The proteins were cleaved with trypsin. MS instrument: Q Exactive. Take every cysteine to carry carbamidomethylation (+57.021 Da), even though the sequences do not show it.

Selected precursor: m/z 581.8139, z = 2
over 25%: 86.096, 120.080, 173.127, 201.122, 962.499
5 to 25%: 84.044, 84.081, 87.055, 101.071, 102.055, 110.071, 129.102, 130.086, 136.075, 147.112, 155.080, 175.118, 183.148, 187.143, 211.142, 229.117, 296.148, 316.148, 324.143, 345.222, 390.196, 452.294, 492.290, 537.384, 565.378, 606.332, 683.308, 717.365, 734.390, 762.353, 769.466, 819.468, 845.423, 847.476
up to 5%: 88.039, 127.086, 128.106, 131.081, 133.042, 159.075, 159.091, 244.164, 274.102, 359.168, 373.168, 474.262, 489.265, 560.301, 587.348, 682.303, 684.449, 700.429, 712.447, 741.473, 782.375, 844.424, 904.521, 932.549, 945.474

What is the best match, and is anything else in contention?
SIDLQNFGLR (0.99)

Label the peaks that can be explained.
| m/z | ion |
|---|---|
| 84.044 | immonium Q-NH3 |
| 86.096 | immonium L/I |
| 87.055 | immonium N |
| 88.039 | immonium D |
| 101.071 | immonium Q |
| 120.080 | immonium F |
| 173.127 | a2 |
| 175.118 | y1 |
| 201.122 | b2 |
| 229.117 | int ID |
| 316.148 | b3 |
| 345.222 | y3 |
| 492.290 | y4 |
| 606.332 | y5 |
| 717.365 | y6-NH3 |
| 734.390 | y6 |
| 847.476 | y7 |
| 945.474 | y8-NH3 |
| 962.499 | y8 |
Probable second peptide in the scan: RPVVIFGPISDAVNEK (3+, m/z 580.99): y1 147.112, y3 390.196, b4 452.294, y4 489.265, y5 560.301, b5 565.378, b6 712.447, y7 762.353, b7 769.466